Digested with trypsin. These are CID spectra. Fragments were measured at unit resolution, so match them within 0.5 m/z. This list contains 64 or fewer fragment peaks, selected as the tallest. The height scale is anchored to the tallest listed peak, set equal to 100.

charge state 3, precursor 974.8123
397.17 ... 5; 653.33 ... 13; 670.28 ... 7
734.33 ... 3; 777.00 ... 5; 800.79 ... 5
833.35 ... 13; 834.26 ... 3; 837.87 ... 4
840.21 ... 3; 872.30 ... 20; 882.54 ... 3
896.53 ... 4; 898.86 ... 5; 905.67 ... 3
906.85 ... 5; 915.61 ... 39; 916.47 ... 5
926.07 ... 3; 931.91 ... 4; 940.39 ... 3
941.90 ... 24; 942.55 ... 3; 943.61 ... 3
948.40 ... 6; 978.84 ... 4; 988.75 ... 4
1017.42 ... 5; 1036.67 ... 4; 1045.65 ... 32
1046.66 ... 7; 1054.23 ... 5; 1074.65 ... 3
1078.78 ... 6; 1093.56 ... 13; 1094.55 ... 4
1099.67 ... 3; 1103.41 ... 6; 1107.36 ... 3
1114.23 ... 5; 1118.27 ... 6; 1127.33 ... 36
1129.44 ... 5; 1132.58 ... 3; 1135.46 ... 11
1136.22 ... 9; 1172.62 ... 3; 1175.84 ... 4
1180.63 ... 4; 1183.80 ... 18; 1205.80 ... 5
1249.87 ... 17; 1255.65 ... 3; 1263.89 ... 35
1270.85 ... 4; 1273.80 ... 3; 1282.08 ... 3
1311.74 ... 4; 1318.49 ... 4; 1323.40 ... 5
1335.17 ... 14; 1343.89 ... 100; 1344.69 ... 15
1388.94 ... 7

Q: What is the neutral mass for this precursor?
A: 2921.415 Da, the result of (m/z minus 1.00728) times 3.

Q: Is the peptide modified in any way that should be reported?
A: Yes. Modification list: carbamidomethylation on C3 and carbamidomethylation on C4.

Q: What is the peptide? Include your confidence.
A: VHC[Carbamidomethyl]C[Carbamidomethyl]LYFISPFGHGLRPLDVEFMK
Confidence in the match: 99%

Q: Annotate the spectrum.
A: [(1343.89, "y22++"), (915.61, "y16++"), (1127.33, "y19++"), (1263.89, "y21++"), (1045.65, "y18++"), (941.90, "y23+++"), (872.30, "y15++"), (1183.80, "y20++"), (1249.87, "b21++"), (1093.56, "b8"), (833.35, "b6"), (653.33, "y5"), (1135.46, "b19++"), (670.28, "b5"), (397.17, "b3"), (1180.63, "b9"), (1094.55, "b8 isotope"), (834.26, "b6 isotope")]

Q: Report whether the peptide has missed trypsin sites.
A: There are none.